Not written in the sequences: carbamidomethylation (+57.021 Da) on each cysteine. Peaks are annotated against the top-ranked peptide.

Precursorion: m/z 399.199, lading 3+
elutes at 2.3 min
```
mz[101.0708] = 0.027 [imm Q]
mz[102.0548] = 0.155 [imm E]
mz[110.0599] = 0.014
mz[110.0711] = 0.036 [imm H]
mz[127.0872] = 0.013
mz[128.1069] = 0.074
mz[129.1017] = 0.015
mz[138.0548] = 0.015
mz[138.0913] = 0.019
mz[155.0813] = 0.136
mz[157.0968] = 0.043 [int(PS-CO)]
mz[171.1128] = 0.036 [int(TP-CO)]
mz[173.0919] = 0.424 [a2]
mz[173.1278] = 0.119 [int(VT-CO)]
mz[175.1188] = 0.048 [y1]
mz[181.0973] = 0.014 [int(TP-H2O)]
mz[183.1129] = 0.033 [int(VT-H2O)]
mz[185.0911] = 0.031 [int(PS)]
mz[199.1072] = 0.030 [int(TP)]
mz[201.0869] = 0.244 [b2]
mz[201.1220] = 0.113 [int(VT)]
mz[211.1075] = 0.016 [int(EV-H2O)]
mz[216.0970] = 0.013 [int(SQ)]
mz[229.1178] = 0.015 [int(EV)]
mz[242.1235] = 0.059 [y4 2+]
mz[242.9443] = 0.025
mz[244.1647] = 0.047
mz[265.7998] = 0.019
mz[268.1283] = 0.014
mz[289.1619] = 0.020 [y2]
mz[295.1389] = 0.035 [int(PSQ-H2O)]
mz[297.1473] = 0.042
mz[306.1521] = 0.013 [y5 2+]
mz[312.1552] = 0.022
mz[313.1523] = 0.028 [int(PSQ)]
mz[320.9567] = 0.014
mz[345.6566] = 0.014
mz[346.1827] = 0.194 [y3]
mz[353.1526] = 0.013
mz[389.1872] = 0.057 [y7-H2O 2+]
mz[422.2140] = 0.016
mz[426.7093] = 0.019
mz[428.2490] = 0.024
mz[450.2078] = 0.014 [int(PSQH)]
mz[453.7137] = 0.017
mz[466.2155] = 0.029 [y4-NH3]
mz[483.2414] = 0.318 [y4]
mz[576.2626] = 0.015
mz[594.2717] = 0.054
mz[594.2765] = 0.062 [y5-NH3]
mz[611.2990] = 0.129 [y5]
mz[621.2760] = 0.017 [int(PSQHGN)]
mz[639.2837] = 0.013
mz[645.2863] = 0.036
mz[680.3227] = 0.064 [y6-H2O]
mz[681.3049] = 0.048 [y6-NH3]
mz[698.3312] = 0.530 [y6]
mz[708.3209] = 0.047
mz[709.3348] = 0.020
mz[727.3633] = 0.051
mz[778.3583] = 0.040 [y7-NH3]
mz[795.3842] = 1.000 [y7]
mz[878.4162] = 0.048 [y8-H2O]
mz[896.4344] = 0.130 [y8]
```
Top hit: AEVTPSQHGNR - high
PTMs: none | Chemical formula: C48H78N18O18 | Calculated mass: 1194.5741 Da | Measured neutral mass: 1194.575 Da | Order not fixed by the main ion series: A1-E2

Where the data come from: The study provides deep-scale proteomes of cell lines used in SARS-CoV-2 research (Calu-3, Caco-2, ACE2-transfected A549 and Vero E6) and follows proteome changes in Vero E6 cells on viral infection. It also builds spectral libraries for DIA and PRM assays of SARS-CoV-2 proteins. The digestion used trypsin. Instrument used: Orbitrap Fusion Lumos.